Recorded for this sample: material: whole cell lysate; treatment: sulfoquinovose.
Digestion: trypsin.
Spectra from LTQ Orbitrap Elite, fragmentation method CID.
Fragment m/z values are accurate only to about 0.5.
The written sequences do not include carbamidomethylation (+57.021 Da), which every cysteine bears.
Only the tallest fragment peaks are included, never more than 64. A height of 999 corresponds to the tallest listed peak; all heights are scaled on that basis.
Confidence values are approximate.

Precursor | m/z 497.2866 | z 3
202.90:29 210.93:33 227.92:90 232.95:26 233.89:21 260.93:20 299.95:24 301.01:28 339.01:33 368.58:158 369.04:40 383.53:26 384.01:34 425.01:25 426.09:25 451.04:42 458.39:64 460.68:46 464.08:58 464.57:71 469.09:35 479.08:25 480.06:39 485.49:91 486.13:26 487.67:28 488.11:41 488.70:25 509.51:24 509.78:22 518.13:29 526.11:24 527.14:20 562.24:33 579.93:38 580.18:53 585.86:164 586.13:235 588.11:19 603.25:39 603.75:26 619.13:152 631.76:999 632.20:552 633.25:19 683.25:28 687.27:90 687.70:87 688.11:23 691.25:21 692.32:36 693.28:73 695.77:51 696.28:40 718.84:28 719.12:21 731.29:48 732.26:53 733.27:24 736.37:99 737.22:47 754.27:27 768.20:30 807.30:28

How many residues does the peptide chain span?
14 residues in total.

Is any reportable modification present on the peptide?
No, there is none to report.

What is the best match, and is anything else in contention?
{"VQGGLDLAPIITHR": "very strong"}

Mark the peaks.
- y6, 736.37
- y12(2+), 631.76
- y6(2+) or b8-18(2+), 368.58
- y13-18(2+) or y13-17(2+), 687.27
- y6 13C, 737.22

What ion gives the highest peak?
That's y12(2+) at m/z 631.76, in other words the last 12 residues (GGLDLAPIITHR), charge 2+.

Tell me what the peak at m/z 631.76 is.
The ion observed at m/z 631.76 is y12(2+). It represents the last 12 residues (GGLDLAPIITHR), charge 2+.

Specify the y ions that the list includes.
y6 and y12.